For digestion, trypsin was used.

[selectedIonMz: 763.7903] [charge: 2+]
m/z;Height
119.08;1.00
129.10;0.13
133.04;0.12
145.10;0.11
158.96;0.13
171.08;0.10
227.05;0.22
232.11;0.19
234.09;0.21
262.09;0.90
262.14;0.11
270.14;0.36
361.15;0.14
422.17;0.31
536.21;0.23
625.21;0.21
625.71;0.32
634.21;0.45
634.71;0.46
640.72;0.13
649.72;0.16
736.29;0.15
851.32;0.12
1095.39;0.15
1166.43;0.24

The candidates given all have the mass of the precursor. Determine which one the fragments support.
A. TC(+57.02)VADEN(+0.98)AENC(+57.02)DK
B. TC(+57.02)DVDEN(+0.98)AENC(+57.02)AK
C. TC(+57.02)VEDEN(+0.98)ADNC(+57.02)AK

A. The b and y ions that match come to 9 for A, 1 for B and 3 for C.

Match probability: 98%
Peak assignments: 262.14 -> y2, 422.17 -> y3, 536.21 -> y4, 736.29 -> y6, 851.32 -> y7, 1095.39 -> y9, 1166.43 -> y10, 262.09 -> b2, 361.15 -> b3, 129.10 -> y1-H2O, 234.09 -> a2, 133.04 -> immonium C(cam)